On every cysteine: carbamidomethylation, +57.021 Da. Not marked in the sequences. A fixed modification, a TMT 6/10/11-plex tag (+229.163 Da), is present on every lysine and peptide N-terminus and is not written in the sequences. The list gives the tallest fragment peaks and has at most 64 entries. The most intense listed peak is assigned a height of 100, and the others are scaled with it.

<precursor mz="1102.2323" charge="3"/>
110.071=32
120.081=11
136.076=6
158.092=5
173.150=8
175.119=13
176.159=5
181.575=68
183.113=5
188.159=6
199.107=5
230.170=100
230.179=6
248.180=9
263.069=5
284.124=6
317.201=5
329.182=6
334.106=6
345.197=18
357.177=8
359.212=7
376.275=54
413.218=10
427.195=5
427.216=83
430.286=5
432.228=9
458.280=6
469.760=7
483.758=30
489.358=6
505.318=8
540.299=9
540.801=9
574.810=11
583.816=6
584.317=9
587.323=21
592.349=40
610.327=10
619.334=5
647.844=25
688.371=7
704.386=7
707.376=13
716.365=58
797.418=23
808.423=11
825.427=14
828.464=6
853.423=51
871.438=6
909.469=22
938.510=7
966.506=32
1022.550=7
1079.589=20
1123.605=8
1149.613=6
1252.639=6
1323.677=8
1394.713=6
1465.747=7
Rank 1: DLEEHIISAGLADM(+15.99)VAAAETITTDSEK 99%
Molecular formula: C135[13C]8H236N32[15N]2O52S; Calculated mass: 3303.6798 Da; Mass error: -1.4 ppm; Cleavages seen: 24 of 26; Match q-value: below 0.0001; Protein: Cullin-5 (Cul5, Q9D5V5); Location: 313-339; Organism: Mus musculus; Order taken from the database: A12-D13, M14-V15
Explained peaks: imm. H at 110.07, tag ion at 230.17, int DM(+15.99) at 263.07, a1 at 317.20, int ISAG at 329.18, int ADM(+15.99) at 334.11, b1 at 345.20, int GLAD at 357.18, y1 at 376.28, b5++ at 427.22, a2 at 430.29, b2 at 458.28, b6++ at 483.76, y2 at 505.32, b7++ at 540.30, b7++ isotope at 540.80, b8-H2O++ at 574.81, b8++ at 583.82, b3 at 587.32, y3 at 592.35, b9-H2O++ at 610.33, b9++ at 619.33, b10++ at 647.84, a4 at 688.37, b11++ at 704.39, y4 at 707.38, b4 at 716.37, b13++ at 797.42, y5 at 808.42, a5 at 825.43, b5 at 853.42, y6 at 909.47, a6 at 938.51, b6 at 966.51, y7 at 1022.55, b7 at 1079.59, y8 at 1123.61, y9 at 1252.64, y10 at 1323.68, y11 at 1394.71, y12 at 1465.75

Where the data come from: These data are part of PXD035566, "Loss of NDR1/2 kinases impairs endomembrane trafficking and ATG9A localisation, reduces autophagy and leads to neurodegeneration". Species: Mus musculus. Proteins were cut into peptides with trypsin. These are HCD spectra acquired on Orbitrap Eclipse.